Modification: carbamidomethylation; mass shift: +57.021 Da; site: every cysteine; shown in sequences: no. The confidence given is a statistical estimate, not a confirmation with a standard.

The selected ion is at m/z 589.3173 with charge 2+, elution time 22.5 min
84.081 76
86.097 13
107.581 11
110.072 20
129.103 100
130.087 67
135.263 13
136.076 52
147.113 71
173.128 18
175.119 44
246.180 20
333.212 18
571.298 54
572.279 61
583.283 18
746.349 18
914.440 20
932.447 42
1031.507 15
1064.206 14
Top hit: RPDVDYVSVK
Chance of being right: 99%
Mods: none; Monoisotopic mass: 1176.6139 Da; Matched intensity: 68%; Cleavages seen: 5 of 9; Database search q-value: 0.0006; Residues the ladder does not order: R1-D5
Assignments:
immonium K-NH3	84.081
y1-H2O	129.103
y1-NH3	130.087
immonium Y	136.076
y1	147.113
y2	246.180
y3	333.212
b5	583.283
b6	746.349
b8-H2O	914.440
b8	932.447
b9	1031.507

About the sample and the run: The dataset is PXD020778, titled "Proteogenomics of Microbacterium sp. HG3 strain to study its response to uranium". Biological source: Microbacterium sp. Recorded for this sample: strain: HG3. Peptides were generated by digestion with trypsin. Spectra from Q Exactive HF.